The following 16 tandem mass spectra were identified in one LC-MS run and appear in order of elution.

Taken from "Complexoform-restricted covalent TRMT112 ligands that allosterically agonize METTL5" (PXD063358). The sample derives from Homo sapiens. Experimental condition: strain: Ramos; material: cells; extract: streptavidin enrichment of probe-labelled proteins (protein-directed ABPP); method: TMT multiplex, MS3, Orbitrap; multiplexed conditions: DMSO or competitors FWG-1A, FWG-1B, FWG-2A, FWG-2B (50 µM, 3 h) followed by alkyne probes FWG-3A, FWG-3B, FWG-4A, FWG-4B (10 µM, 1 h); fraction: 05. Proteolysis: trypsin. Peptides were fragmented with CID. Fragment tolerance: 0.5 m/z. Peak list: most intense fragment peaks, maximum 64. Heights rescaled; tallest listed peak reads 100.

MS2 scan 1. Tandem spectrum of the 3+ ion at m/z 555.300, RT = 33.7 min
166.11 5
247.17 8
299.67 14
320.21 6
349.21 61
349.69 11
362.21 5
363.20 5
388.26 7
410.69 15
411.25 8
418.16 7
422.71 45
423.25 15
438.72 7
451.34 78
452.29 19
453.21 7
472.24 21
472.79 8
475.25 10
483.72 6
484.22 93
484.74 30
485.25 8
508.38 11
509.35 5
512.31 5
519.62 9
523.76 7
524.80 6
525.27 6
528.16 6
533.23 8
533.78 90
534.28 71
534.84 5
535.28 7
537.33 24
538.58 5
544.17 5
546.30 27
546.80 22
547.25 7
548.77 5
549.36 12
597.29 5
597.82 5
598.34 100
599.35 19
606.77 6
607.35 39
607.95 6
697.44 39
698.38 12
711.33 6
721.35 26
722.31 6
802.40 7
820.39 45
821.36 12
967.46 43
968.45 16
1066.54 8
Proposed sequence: (tmtpro)-ETGEVM(ox)VM(ox)K(tmtpro)
Match confidence: 99%
Molecular formula: C58[13C]14H124N12[15N]4O23S2
Bond coverage: 5 of 8
Marked peaks:
y2++: 299.67
y3++: 349.21
b5++: 410.69
y4++: 422.71
y1: 451.34
y1 isotope: 452.29
y5++: 472.24
b6-H2O++: 475.25
b6++: 484.22
b7++: 533.78
precursor-H2O+++: 549.36
y2: 598.34
y2 isotope: 599.35
b8++: 607.35
y3: 697.44
y3 isotope: 698.38
b4: 721.35
b4 isotope: 722.31
b5-H2O: 802.40
b5: 820.39
b5 isotope: 821.36
b6: 967.46
b6 isotope: 968.45
b7: 1066.54

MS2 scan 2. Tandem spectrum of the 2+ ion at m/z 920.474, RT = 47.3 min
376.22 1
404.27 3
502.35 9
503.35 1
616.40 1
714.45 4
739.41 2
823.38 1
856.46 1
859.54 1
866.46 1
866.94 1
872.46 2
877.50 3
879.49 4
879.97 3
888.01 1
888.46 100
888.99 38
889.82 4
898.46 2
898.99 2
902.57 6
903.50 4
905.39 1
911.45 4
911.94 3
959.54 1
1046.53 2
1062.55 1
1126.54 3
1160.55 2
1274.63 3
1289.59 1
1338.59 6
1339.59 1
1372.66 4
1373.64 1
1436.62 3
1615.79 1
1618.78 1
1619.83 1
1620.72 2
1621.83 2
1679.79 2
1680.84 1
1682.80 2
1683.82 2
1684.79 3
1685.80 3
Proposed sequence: (tmtpro)-VM(ox)ENSSGTPDILTR
Match confidence: 90%
Molecular formula: C70[13C]7H131N19[15N]2O28S
Bond coverage: 4 of 13
Marked peaks:
b1: 404.27
y4: 502.35
y4 isotope: 503.35
y6: 714.45
precursor-H2O++: 911.45
b8: 1126.54
y11: 1160.55
b10: 1338.59
b10 isotope: 1339.59
y13: 1436.62

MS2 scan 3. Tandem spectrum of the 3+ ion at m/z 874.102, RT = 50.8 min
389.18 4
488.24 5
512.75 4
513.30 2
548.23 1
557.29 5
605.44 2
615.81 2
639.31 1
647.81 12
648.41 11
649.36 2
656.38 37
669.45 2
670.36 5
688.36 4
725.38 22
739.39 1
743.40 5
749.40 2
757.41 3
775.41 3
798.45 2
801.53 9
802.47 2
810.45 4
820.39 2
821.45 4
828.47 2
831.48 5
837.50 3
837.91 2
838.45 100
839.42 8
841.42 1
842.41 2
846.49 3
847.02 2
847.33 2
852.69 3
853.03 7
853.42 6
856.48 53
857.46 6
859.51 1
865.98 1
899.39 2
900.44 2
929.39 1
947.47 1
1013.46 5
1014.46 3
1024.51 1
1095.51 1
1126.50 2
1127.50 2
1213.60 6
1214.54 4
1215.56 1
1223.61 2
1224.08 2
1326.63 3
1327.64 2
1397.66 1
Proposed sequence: (tmtpro)-GNTATQM(ox)AQALSLNTEEDIHR
Match confidence: 90%
Molecular formula: C101[13C]7H179N31[15N]2O40S
Bond coverage: 6 of 20
Marked peaks:
b10++: 647.81
b4: 648.41
b4 isotope: 649.36
y5: 669.45
y8: 1013.46
y8 isotope: 1014.46
y9: 1126.50
y10: 1213.60
y10 isotope: 1214.54
y11: 1326.63
y11 isotope: 1327.64

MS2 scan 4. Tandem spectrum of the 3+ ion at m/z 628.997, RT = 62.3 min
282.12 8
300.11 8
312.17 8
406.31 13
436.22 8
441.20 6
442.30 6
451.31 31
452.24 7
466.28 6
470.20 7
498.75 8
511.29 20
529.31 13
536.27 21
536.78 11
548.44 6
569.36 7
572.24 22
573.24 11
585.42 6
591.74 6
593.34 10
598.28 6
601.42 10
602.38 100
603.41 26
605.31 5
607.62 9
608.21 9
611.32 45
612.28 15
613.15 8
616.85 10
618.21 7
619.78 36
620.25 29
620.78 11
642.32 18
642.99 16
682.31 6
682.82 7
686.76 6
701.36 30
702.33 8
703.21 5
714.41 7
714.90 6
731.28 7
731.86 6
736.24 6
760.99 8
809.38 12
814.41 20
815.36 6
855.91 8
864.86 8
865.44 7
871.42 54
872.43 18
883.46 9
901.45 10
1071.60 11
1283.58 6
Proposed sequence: (tmtpro)-TPVPDSLGLEMEHR
Match confidence: 99%
Molecular formula: C75[13C]7H134N20[15N]2O26S
Bond coverage: 10 of 13
Marked peaks:
y2: 312.17
b1: 406.31
y7++: 436.22
y3: 441.20
b6++: 451.31
b7-H2O++: 498.75
y9++ or b8++: 536.27
y4: 572.24
y4 isotope: 573.24
b9++: 593.34
b3: 602.38
b3 isotope: 603.41
y11++: 642.32
y12-H2O++: 682.82
y5: 701.36
y5 isotope: 702.33
y6: 814.41
y6 isotope: 815.36
b13++: 855.91
y7: 871.42
y7 isotope: 872.43
b6-H2O: 883.46
b6: 901.45
b8 or y9: 1071.60
y11: 1283.58

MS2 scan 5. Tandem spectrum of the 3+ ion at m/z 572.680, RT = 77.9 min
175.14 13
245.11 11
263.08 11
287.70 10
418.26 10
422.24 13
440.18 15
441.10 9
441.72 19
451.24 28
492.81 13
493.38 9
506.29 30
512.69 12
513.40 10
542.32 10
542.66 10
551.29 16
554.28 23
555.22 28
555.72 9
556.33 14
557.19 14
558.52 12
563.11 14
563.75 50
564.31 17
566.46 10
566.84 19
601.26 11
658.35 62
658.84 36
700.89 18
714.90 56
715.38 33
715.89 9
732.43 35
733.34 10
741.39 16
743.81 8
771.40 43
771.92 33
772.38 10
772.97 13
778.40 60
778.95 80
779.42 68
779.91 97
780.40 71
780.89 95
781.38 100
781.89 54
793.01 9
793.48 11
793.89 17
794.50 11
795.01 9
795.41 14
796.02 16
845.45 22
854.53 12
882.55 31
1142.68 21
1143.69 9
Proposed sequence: (tmtpro)-IRPSILGC(cam)NILR
Match confidence: 99%
Molecular formula: C69[13C]7H135N21[15N]2O19S
Bond coverage: 8 of 11
Marked peaks:
y1: 175.14
b2++: 287.70
b1: 418.26
b6++: 492.81
precursor-H2O+++: 566.84
b8++: 601.26
b9++: 658.35
b10++: 714.90
y6: 732.43
y6 isotope: 733.34
b11++: 771.40
y7: 845.45
b5-NH3: 854.53
y10: 1142.68
y10 isotope: 1143.69

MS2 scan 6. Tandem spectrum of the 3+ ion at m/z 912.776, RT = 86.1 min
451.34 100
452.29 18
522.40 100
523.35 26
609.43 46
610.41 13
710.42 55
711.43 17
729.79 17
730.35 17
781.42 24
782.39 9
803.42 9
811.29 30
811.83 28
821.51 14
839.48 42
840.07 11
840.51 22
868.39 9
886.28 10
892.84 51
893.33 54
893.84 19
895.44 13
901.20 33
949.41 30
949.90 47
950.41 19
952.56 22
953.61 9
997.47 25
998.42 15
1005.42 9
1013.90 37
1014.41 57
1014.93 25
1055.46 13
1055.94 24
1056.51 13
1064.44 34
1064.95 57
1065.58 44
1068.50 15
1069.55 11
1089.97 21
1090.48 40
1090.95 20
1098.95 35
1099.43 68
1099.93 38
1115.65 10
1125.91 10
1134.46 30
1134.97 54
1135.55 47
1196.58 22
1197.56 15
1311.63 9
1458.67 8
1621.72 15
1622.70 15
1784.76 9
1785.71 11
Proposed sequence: (tmtpro)-AEEFSEAQDM(ox)YYLETSAK(tmtpro)
Match confidence: 99%
Molecular formula: C108[13C]14H184N22[15N]4O42S
Bond coverage: 14 of 17
Marked peaks:
y1: 451.34
y1 isotope: 452.29
y2: 522.40
y2 isotope: 523.35
y3: 609.43
y3 isotope: 610.41
y4: 710.42
y4 isotope: 711.43
b10++: 729.79
b4: 781.42
b4 isotope: 782.39
b11++: 811.29
y5-H2O: 821.51
y5: 839.48
b5: 868.39
b12++: 893.33
b13++: 949.90
y6: 952.56
y6 isotope: 953.61
b6: 997.47
b6 isotope: 998.42
b14++: 1014.41
b15-H2O++: 1055.46
b15++: 1064.95
b7: 1068.50
b7 isotope: 1069.55
b16-H2O++: 1098.95
y7: 1115.65
b8: 1196.58
b8 isotope: 1197.56
b9: 1311.63
b10: 1458.67
b11: 1621.72
b11 isotope: 1622.70
b12: 1784.76
b12 isotope: 1785.71

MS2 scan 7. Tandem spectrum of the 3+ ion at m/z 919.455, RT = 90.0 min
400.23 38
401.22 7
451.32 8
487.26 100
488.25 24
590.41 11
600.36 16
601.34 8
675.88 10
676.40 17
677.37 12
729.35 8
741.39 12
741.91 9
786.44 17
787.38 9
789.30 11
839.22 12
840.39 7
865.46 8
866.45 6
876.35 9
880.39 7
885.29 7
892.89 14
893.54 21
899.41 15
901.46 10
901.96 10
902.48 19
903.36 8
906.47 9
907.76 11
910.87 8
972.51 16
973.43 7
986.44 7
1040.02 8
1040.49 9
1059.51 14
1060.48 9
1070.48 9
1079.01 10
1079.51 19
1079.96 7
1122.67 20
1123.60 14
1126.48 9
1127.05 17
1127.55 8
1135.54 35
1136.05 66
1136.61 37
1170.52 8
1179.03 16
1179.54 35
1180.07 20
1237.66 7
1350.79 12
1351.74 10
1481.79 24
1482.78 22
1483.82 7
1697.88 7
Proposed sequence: (tmtpro)-ATLSSTSGLDLMSESGEGEISPQR
Match confidence: 99%
Molecular formula: C107[13C]7H191N29[15N]2O45S
Bond coverage: 14 of 23
Marked peaks:
y3: 400.23
y3 isotope: 401.22
y4: 487.26
y4 isotope: 488.25
b3: 590.41
y5: 600.36
y5 isotope: 601.34
b11++: 675.88
y6: 729.35
b12++: 741.39
y7: 786.44
y7 isotope: 787.38
b6: 865.46
b15++: 892.89
y9: 972.51
y9 isotope: 973.43
b17++: 986.44
y20++: 1040.49
y10: 1059.51
y10 isotope: 1060.48
b19++: 1079.51
b9: 1122.67
b9 isotope: 1123.60
b20-H2O++: 1126.48
b20++: 1136.05
b21++: 1179.54
b10: 1237.66
b11: 1350.79
b11 isotope: 1351.74
b12: 1481.79
b12 isotope: 1482.78
b14: 1697.88

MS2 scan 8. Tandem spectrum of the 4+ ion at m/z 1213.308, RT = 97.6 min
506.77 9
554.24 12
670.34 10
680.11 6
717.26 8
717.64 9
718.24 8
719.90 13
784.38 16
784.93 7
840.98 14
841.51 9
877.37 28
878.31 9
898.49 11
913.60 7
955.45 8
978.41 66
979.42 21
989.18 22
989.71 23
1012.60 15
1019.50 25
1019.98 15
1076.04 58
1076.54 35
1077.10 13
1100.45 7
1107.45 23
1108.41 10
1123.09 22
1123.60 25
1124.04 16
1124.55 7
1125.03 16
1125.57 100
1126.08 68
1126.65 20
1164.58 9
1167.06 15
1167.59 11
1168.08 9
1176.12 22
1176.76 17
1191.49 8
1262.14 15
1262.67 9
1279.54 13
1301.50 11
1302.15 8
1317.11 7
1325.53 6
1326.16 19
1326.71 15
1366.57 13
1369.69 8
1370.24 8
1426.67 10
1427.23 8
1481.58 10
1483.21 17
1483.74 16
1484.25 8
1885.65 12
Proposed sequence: (tmtpro)-K(tmtpro)C(cam)DPTEVELDNQIVTATQSNIC(cam)DEDSATETC(cam)YTYDR
Match confidence: 99%
Molecular formula: C188[13C]14H319N49[15N]4O78S3
Bond coverage: 24 of 35
Marked peaks:
b3++: 506.77
y4: 554.24
b6++: 670.34
y5: 717.26
b7++: 719.90
b8++: 784.38
b9++: 840.98
y6: 877.37
y6 isotope: 878.31
b10++: 898.49
b11++: 955.45
y7: 978.41
y7 isotope: 979.42
b3: 1012.60
b12++: 1019.50
b13++: 1076.04
y18++: 1100.45
y8: 1107.45
y8 isotope: 1108.41
b14++: 1125.57
y19++: 1164.58
b15++: 1176.12
y9-NH3: 1191.49
b17++: 1262.14
y10: 1279.54
y22++: 1301.50
b18-H2O++: 1317.11
b18++: 1326.16
y11: 1366.57
b19++: 1369.69
b20++: 1426.67
y12: 1481.58
b21++: 1483.21
y15: 1885.65

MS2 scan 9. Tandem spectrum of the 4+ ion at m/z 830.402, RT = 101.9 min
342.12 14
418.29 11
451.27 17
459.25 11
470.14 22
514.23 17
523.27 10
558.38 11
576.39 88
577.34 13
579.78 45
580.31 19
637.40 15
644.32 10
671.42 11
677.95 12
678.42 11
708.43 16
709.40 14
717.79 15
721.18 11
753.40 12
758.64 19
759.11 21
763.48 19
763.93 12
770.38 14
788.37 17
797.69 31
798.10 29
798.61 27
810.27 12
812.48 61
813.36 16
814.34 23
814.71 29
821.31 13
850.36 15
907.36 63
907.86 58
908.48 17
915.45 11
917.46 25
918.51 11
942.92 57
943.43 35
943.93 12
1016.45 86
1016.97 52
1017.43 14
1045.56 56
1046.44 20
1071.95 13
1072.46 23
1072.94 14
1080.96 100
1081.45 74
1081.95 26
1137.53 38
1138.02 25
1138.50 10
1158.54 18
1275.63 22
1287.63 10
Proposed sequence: (tmtpro)-LGTPDEQLEM(ox)ANC(cam)QAVILSVEDDTGHR
Match confidence: 90%
Molecular formula: C131[13C]7H225N37[15N]2O51S2
Bond coverage: 11 of 26
Marked peaks:
b1: 418.29
y4: 470.14
b3-H2O: 558.38
b3: 576.39
b3 isotope: 577.34
y19+++: 721.18
y14++ or b5-H2O: 770.38
b5: 788.37
y15++: 850.36
y16++: 907.36
b6: 917.46
b6 isotope: 918.51
y17++: 942.92
y18++: 1016.45
b7: 1045.56
b7 isotope: 1046.44
y19++: 1080.96
y20++: 1137.53
b8: 1158.54
b9: 1287.63

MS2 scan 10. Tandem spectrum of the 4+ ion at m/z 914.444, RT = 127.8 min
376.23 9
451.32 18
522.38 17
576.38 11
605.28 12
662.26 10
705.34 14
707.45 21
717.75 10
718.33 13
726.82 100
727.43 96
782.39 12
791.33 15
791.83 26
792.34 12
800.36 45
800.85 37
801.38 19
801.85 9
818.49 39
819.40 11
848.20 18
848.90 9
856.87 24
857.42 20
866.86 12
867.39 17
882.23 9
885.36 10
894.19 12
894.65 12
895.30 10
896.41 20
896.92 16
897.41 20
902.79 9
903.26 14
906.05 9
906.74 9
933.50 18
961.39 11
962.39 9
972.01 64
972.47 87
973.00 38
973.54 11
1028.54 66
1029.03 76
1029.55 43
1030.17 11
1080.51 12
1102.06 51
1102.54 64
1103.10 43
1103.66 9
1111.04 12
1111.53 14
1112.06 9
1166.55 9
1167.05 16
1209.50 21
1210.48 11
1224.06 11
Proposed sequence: (tmtpro)-AAEELDM(ox)ENEFLLPPVFGEEYEEQPRPR
Match confidence: 90%
Molecular formula: C156[13C]7H245N37[15N]2O54S
Bond coverage: 13 of 27
Marked peaks:
b1: 376.23
b3: 576.38
b4: 705.34
y6: 782.39
b5-H2O or b11++: 800.36
b5: 818.49
b5 isotope: 819.40
y14++: 867.39
b6: 933.50
y16++: 972.47
y17++: 1028.54
b7: 1080.51
y18++: 1102.54
y19++: 1167.05
b8: 1209.50
b8 isotope: 1210.48

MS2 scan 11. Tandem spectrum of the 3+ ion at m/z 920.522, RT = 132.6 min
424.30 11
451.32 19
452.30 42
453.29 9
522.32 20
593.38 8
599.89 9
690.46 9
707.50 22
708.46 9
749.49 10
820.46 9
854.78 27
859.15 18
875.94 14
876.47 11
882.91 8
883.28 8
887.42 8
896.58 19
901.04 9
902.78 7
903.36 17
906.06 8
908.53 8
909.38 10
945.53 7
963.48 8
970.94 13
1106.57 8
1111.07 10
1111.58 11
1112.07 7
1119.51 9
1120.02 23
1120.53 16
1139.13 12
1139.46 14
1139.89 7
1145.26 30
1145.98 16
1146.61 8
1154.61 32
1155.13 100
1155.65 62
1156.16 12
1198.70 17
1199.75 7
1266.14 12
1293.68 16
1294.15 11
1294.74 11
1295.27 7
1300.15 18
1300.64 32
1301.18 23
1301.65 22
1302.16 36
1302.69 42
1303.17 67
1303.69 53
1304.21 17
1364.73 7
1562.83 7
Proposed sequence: (tmtpro)-FPSLFINQFYPRPGTPAAK(tmtpro)
Match confidence: 99%
Molecular formula: C120[13C]14H201N27[15N]4O31
Bond coverage: 10 of 18
Marked peaks:
a1: 424.30
y1: 451.32
b1: 452.30
b1 isotope: 453.29
y2: 522.32
y3: 593.38
y9++: 599.89
y4: 690.46
b4: 749.49
y13++: 875.94
b5: 896.58
y7: 945.53
b17-NH3++ or b17-H2O++: 1111.07
b17++: 1120.02
y18++: 1154.61
y9: 1198.70
y9 isotope: 1199.75

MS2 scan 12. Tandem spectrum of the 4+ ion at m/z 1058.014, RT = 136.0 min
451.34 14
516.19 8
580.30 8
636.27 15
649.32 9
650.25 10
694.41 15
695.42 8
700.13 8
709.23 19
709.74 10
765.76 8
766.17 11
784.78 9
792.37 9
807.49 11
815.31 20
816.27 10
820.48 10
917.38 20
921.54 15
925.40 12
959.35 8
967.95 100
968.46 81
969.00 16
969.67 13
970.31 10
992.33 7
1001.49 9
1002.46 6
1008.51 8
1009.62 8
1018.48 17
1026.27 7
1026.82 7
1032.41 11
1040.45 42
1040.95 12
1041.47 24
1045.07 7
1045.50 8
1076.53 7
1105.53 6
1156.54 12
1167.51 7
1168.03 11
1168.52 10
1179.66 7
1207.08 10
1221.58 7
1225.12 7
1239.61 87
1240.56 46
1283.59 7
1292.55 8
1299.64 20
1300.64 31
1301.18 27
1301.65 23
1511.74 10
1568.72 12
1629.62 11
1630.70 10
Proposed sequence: (tmtpro)-EGSAFEDDDM(ox)LVSTTTSNLLLESEQSTSNLNEK(tmtpro)
Match confidence: 90%
Molecular formula: C164[13C]14H288N40[15N]4O71S
Bond coverage: 15 of 32
Marked peaks:
y1: 451.34
y2: 580.30
b4: 649.32
y3: 694.41
y3 isotope: 695.42
b11++: 765.76
y4: 807.49
y5: 921.54
b6: 925.40
b16-H2O++: 1001.49
y6: 1008.51
b7: 1040.45
b17-H2O++: 1045.07
y17++: 1105.53
y18++: 1156.54
b19++: 1168.03
y8-NH3: 1179.66
y19++: 1207.08
y21++: 1300.64
b12: 1629.62
b12 isotope: 1630.70

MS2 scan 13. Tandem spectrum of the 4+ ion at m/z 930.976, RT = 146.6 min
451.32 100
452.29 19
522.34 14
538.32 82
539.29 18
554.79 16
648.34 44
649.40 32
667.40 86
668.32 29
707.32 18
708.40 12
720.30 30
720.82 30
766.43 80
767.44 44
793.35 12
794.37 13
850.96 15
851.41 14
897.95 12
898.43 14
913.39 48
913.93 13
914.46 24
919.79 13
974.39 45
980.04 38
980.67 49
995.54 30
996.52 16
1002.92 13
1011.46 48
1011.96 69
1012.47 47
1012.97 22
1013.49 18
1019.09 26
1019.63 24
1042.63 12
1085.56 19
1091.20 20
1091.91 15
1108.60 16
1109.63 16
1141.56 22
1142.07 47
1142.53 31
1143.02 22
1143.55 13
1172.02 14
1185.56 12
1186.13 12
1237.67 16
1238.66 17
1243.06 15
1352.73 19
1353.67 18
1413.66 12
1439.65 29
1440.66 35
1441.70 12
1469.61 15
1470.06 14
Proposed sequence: (tmtpro)-LTEPSYLEDSPEENLFETNDLTIVESK(tmtpro)
Match confidence: 90%
Molecular formula: C152[13C]14H260N32[15N]4O59
Bond coverage: 12 of 26
Marked peaks:
y1: 451.32
y1 isotope: 452.29
y2: 538.32
y2 isotope: 539.29
b3: 648.34
y3: 667.40
y3 isotope: 668.32
y4: 766.43
y4 isotope: 767.44
b13++ or y13-H2O++: 897.95
y6: 980.67
b6: 995.54
b6 isotope: 996.52
b15++: 1011.96
y15-H2O++: 1019.63
b7: 1108.60
y17++: 1142.07
y18++: 1185.56
b8: 1237.67
y19++: 1243.06
b9: 1352.73
b9 isotope: 1353.67
b10: 1439.65

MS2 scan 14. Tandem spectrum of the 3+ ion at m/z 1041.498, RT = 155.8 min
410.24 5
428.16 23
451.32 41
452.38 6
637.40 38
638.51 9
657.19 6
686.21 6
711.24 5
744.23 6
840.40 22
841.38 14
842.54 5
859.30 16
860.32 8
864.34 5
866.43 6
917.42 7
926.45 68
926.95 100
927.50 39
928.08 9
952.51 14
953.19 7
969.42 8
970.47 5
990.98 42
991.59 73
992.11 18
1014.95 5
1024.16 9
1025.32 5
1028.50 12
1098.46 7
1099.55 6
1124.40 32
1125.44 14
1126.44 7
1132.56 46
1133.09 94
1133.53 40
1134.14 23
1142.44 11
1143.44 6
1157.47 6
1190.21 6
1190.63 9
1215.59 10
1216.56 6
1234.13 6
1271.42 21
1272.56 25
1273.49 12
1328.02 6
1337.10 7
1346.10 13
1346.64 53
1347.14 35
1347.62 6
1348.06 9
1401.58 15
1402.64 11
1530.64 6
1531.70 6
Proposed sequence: (ac)-MEEPQSDPSVEPPLSQETFSDLWK(tmtpro)
Match confidence: 90%
Molecular formula: C132[13C]7H209N29[15N]2O48S
Bond coverage: 9 of 23
Marked peaks:
y1: 451.32
y1 isotope: 452.38
y2: 637.40
y2 isotope: 638.51
b5: 657.19
b6: 744.23
b7: 859.30
b7 isotope: 860.32
y13++: 926.95
y5: 952.51
y14++: 990.98
b10-H2O: 1124.40
y17++: 1133.09
b10: 1142.44
b10 isotope: 1143.44
y18++: 1190.21
b11: 1271.42
y21++: 1346.64
y22-H2O++: 1401.58

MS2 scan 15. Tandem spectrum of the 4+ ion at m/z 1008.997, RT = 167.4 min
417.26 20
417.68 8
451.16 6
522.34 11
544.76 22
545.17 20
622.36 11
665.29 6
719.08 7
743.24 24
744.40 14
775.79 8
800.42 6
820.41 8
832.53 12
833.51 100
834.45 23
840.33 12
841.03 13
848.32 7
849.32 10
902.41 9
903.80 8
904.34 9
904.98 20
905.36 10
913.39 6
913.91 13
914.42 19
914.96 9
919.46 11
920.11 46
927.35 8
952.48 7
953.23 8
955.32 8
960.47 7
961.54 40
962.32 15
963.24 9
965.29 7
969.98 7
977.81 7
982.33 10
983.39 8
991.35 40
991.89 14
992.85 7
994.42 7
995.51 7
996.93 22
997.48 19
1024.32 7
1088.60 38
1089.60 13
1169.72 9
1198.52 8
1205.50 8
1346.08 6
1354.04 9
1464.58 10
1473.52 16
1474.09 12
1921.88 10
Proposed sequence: (tmtpro)-IGFPETTEEELEEIASENSDC(cam)IFPSAPDVK(tmtpro)A
Match confidence: 90%
Molecular formula: C164[13C]14H276N36[15N]4O63S
Bond coverage: 11 of 30
Marked peaks:
y5++: 417.26
y2: 522.34
y8++: 544.76
b3: 622.36
a5: 820.41
y5: 833.51
y5 isotope: 834.45
b5: 848.32
y6: 904.34
b14++: 961.54
y15++: 977.81
y7: 991.35
b15++: 996.93
y8: 1088.60
y8 isotope: 1089.60
b19++: 1205.50
b23++: 1473.52
b14: 1921.88

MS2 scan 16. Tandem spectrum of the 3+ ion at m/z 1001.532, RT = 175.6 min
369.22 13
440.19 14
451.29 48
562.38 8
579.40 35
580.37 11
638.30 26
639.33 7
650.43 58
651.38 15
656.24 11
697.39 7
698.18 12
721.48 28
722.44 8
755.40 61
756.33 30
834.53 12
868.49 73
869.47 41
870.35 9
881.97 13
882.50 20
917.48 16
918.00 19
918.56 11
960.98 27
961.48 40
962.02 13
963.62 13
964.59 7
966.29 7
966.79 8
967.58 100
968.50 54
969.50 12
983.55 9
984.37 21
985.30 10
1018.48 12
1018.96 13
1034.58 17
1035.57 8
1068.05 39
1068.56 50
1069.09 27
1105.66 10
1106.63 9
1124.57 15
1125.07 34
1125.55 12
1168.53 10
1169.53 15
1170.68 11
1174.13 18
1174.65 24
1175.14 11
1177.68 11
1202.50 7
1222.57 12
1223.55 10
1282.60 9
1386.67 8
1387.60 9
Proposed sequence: (ac)-AAIAASEVLVDSAEEGSLAAAAELAAQK(tmtpro)
Match confidence: 99%
Molecular formula: C123[13C]7H217N31[15N]2O47
Bond coverage: 17 of 27
Marked peaks:
b4: 369.22
b5: 440.19
y1: 451.29
y2-NH3: 562.38
y2: 579.40
y2 isotope: 580.37
b7-H2O: 638.30
b7-H2O isotope: 639.33
y3: 650.43
y3 isotope: 651.38
b7: 656.24
y4: 721.48
y4 isotope: 722.44
b8: 755.40
b8 isotope: 756.33
y5: 834.53
b9: 868.49
b9 isotope: 869.47
y15++: 881.97
y16++: 917.48
y17++: 961.48
y6: 963.62
y6 isotope: 964.59
b10: 967.58
b10 isotope: 968.50
y18++: 1018.96
y7: 1034.58
y7 isotope: 1035.57
y19++: 1068.56
y8: 1105.66
y20++: 1125.07
b12: 1169.53
b12 isotope: 1170.68
y21++: 1174.13
b13-H2O: 1222.57
b13-H2O isotope: 1223.55
y23++: 1282.60